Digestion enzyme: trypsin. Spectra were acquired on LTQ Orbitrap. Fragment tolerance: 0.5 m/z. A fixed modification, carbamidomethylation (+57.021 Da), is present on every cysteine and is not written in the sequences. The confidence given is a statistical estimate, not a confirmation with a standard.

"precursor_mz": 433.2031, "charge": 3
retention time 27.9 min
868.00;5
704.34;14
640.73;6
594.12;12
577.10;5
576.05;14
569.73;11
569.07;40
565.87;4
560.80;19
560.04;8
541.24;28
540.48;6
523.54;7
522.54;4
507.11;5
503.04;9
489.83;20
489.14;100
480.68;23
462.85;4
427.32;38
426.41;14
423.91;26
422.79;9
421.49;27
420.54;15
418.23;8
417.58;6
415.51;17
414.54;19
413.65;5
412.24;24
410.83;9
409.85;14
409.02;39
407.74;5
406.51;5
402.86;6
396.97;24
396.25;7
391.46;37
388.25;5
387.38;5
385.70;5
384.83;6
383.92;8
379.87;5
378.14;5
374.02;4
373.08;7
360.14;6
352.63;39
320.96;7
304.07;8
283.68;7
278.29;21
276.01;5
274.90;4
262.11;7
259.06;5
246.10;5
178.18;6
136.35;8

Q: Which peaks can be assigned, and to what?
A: 412.24 y3+ | 541.24 y4+ | 704.34 y5+ | 352.63 y5++ | 409.02 y6++ | 489.14 y7++ | 569.07 y8++ | 320.96 b2+ | 594.12 b4+ | 480.68 y7-NH3++ or y7-H2O++ | 427.32 p-H2O+++

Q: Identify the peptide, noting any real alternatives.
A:
1. CCCIYEK[+6.0201]PR[+6.0201]: confident